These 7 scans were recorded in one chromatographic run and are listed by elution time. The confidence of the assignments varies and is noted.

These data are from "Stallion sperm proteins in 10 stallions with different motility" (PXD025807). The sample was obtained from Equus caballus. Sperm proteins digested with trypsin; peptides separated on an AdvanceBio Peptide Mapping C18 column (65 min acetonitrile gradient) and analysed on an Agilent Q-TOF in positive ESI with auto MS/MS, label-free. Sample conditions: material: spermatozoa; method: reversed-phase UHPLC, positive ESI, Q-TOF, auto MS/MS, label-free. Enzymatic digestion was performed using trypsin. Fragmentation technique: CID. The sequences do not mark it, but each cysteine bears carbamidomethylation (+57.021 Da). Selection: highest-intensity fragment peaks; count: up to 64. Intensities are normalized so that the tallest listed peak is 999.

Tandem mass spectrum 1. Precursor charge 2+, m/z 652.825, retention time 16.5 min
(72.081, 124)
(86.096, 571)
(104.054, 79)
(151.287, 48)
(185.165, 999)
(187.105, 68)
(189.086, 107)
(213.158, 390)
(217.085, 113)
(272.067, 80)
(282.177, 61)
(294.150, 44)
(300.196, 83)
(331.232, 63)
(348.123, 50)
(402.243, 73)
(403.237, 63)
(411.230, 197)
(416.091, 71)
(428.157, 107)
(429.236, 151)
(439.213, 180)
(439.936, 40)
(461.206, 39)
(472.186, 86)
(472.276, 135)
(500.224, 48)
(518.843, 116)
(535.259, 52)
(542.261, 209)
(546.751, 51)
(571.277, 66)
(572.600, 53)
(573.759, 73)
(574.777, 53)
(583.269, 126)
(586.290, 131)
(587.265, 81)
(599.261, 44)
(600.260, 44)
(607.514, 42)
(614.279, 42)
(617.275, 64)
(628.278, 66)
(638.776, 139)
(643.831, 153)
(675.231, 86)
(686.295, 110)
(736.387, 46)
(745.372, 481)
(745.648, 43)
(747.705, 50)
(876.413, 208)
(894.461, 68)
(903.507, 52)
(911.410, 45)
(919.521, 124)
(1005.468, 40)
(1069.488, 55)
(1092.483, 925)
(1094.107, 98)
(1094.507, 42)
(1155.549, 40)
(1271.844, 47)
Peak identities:
immonium V	72.08
immonium L/I	86.10
immonium M	104.05
a2	185.17
b2	213.16
b3-H2O	282.18
b3	300.20
y3	331.23
SEM internal	348.12
b4-H2O	411.23
b4	429.24
b5-H2O	542.26
y10 2+	546.75
y11-H2O 2+	587.27
parent-H2O 2+	643.83
y7	745.37
y8	876.41
y9	1005.47
b10-H2O	1069.49
y10	1092.48
Best match: LVSEMPDDSLAK (probable)
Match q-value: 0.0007
Stretches of unproven order: L1-V2, P6-S9, L10-K12

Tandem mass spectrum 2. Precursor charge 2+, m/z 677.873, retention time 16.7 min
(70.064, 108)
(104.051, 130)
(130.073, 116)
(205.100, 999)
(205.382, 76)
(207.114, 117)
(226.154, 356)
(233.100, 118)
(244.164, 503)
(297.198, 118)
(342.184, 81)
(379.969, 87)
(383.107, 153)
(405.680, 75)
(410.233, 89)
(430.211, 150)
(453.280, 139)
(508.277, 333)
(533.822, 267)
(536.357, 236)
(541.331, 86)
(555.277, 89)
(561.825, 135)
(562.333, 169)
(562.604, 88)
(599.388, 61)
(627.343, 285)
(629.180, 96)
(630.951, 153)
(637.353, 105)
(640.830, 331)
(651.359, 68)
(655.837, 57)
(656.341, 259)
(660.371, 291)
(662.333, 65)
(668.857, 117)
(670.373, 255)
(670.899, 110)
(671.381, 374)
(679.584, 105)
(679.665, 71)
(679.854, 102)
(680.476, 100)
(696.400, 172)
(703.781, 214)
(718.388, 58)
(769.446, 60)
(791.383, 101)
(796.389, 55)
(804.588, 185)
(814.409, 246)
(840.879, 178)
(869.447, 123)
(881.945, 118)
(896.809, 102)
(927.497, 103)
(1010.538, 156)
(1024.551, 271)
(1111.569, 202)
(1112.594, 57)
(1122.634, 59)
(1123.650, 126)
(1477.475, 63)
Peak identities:
immonium P	70.06
immonium M	104.05
a2	205.10
y2-H2O	226.15
y2	244.16
y4-H2O	410.23
y5	541.33
y11 2+	561.83
y12 2+	627.34
parent-H2O 2+	668.86
y6	670.37
y7	769.45
b8-H2O	796.39
b8	814.41
b9	927.50
b10	1024.55
b11	1111.57
y11	1122.63
Best match: TMGPAKVELPSPK (secure)
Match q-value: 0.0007
Stretches of unproven order: G3-K6, P12-K13

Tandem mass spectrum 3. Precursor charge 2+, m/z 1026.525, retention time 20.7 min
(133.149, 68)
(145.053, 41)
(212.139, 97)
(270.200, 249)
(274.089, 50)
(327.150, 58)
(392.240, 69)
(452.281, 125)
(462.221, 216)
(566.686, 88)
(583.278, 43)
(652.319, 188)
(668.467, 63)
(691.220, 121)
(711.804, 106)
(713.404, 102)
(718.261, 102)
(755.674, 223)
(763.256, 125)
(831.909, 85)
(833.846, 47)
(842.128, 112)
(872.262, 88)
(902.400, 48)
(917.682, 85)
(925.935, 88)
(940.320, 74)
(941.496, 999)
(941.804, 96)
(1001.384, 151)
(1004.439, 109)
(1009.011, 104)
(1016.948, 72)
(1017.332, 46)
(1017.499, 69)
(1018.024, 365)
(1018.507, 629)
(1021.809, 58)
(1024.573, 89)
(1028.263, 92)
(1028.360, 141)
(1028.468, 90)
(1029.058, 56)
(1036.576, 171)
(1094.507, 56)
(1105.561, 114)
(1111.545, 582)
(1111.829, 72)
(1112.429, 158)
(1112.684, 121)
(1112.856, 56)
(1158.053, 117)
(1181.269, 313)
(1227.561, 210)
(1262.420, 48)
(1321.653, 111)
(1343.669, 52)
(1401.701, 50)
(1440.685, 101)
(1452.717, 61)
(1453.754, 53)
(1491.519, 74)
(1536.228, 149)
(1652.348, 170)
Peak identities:
b5-NH3	583.28
y5	652.32
b6	713.40
b8	941.50
parent-H2O 2+	1017.50
parent-NH3 2+	1018.02
y9-NH3	1094.51
y9	1111.55
y11-H2O	1321.65
y12	1452.72
Best match: LRNSELIDPSFQWHGPR (probable)
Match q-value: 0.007
Stretches of unproven order: L1-E5, I7-D8, P9-Q12, W13-R17

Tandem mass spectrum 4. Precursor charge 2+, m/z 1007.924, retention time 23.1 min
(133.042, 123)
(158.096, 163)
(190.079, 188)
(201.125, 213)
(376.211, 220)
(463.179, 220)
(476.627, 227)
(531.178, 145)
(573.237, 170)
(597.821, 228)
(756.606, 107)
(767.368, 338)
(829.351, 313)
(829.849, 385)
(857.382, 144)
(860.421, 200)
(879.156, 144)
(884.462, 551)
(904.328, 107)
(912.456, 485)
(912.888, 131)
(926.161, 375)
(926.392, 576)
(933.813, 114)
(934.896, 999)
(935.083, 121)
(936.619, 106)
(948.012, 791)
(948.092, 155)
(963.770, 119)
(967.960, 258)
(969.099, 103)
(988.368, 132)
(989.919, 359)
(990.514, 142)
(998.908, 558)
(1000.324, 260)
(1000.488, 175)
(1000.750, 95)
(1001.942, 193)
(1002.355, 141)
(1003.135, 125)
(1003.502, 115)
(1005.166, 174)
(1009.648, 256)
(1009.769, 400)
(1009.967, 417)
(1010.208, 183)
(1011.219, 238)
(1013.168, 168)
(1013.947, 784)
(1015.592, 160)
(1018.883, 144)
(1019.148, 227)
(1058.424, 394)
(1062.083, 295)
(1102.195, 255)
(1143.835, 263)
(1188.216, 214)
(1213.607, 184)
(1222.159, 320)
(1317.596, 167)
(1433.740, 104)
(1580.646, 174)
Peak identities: no assignments
Best match: not identified

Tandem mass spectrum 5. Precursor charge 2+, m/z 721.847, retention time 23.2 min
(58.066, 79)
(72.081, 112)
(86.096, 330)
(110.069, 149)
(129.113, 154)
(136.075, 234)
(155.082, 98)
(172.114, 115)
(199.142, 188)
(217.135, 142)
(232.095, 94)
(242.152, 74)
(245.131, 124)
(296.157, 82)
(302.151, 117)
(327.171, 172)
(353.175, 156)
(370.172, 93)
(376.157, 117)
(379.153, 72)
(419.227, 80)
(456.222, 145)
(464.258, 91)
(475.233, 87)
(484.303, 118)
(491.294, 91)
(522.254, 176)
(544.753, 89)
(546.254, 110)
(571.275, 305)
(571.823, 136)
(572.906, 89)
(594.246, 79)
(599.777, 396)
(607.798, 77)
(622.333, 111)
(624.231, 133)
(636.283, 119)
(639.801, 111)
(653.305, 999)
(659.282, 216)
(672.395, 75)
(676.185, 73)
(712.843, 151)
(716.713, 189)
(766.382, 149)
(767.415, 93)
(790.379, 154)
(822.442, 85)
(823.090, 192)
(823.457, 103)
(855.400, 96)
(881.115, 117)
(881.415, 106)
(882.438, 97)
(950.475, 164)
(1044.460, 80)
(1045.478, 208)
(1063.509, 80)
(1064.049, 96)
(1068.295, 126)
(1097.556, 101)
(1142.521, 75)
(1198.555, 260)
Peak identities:
immonium L/I	86.10
immonium R	129.11
immonium Y	136.08
GP internal	155.08
a2	217.14
b2	245.13
b3	302.15
y9 2+	571.28
y10 2+	599.78
y5-NH3	636.28
y5	653.31
b6-H2O	659.28
parent-H2O 2+	712.84
y6	766.38
b7	790.38
y7	881.42
y10	1198.56
Best match: MLGPYDIPMSYR (probable)
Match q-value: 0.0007
Stretches of unproven order: M1-L2, P4-Y5, P8-R12

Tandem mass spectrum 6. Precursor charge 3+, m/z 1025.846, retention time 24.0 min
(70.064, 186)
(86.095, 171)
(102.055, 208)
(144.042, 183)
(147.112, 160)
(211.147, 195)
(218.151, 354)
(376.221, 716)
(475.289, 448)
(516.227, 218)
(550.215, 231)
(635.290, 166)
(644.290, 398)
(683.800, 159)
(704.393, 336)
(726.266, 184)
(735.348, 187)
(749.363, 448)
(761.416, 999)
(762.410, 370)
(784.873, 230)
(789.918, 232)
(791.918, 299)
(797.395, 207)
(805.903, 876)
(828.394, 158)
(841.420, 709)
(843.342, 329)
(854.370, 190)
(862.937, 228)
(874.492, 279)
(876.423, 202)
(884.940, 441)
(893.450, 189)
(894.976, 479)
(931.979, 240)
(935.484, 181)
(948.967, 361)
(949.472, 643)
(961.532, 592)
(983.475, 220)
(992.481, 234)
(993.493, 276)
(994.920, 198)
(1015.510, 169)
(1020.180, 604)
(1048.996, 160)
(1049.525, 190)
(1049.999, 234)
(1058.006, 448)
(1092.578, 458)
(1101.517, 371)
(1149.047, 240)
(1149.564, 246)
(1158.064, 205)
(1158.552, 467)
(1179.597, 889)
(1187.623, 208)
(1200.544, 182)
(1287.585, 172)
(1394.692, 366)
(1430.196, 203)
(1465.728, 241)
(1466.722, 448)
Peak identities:
immonium P	70.06
immonium L/I	86.10
y1	147.11
y2	218.15
y4	376.22
y5	475.29
b11-H2O 2+	635.29
b11 2+	644.29
y7	704.39
b13 2+	749.36
y8	761.42
y16 2+	789.92
b14-NH3 2+	797.40
b14 2+	805.90
b15 2+	841.42
b7	843.34
y9	874.49
b16-NH3 2+	876.42
b16 2+	884.94
y18 2+	894.98
b17 2+	948.97
b17 2+ isotope	949.47
y10	961.53
b18-H2O 2+	983.48
b18 2+	992.48
parent-NH3 3+	1020.18
b19-H2O 2+	1049.00
b19 2+	1058.01
y11	1092.58
b20 2+	1101.52
b21-H2O 2+	1149.05
b21-NH3 2+	1149.56
b21 2+	1158.06
y12	1179.60
b10	1200.54
b11	1287.59
y14	1394.69
y15	1465.73
Best match: CDNSHKTPFISPLLASQSMSIGTQVGTAK (secure)
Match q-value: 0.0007
Stretches of unproven order: C1-T7, P8-I10, P12-L13, T23-Q24, G26-T27

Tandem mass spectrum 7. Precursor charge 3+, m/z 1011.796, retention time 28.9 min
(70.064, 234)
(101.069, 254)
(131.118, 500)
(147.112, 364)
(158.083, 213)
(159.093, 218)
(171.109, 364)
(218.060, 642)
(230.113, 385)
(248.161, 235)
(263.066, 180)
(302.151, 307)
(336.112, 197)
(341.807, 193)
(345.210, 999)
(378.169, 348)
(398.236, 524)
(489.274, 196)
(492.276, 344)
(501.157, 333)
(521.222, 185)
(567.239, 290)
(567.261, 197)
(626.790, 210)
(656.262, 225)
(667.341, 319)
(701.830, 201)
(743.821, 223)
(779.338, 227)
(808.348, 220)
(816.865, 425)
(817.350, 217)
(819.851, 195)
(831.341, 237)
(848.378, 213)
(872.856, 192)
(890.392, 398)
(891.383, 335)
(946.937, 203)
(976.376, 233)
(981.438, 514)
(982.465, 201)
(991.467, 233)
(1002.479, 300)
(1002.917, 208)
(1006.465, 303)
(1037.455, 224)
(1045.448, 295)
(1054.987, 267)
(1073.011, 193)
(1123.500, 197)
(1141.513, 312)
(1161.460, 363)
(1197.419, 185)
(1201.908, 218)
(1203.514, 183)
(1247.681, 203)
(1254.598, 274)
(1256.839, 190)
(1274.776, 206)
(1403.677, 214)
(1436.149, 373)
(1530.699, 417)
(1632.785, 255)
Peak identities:
immonium P	70.06
y1	147.11
immonium W	159.09
b2	218.06
y2	248.16
y3	345.21
y4	492.28
b13-NH3 2+	743.82
b14-NH3 2+	808.35
b14 2+	816.87
b7	831.34
b15 2+	890.39
b16 2+	946.94
b17-H2O 2+	981.44
y9-NH3	1037.46
b18-H2O 2+	1054.99
y10-H2O	1123.50
y10	1141.51
b10	1161.46
y11	1254.60
y13	1530.70
Best match: GCEDNRVSGWLQTEFLSFQDGDFPTK (probable)
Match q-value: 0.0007
Stretches of unproven order: G1-C2, E3-V7, S8-W10, L11-T13, S17-D22